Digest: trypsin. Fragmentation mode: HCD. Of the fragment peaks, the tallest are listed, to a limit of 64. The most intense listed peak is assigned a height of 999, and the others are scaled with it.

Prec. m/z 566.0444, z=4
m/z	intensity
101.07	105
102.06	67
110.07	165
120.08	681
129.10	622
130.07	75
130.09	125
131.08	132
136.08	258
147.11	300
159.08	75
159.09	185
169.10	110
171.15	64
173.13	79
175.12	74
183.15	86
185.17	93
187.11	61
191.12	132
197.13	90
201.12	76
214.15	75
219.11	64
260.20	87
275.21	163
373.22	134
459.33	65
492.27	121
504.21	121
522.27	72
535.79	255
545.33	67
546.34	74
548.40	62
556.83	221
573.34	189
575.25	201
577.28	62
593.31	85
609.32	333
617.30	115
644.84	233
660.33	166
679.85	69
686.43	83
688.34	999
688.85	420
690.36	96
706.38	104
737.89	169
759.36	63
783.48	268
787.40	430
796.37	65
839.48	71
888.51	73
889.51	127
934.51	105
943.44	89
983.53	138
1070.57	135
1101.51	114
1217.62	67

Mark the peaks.
688.34: y13 2+; 120.08: imm. F; 129.10: y1-H2O; 787.40: b8; 609.32: y11 2+; 147.11: y1; 136.08: imm. Y; 535.79: y10 2+; 644.84: y12 2+; 575.25: b6; 737.89: y14 2+; 110.07: imm. H; 275.21: y2; 983.53: y9; 1070.57: y10; 191.12: internal-AF-CO; 131.08: internal-SA-CO; 130.09: y1-NH3; 492.27: y9 2+; 504.21: internal-PYGGE; 617.30: internal-PYGGEL; 169.10: b2; 101.07: imm. Q; 159.08: internal-SA; 839.48: y7; 679.85: y13-NH3 2+; 102.06: imm. E; 1217.62: y11; 459.33: y4; 219.11: internal-AF; 187.11: internal-VS

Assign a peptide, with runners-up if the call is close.
APYGGELVVSAFSGSHQDAIKK (prob. 99%)

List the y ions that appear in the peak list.
y1, y2, y4, y7, y9, y10, y11, y12, y13 and y14.

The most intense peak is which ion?
The peak at m/z 688.34 is assigned to y13 2+, which represents the last 13 residues (SAFSGSHQDAIKK), charge 2+.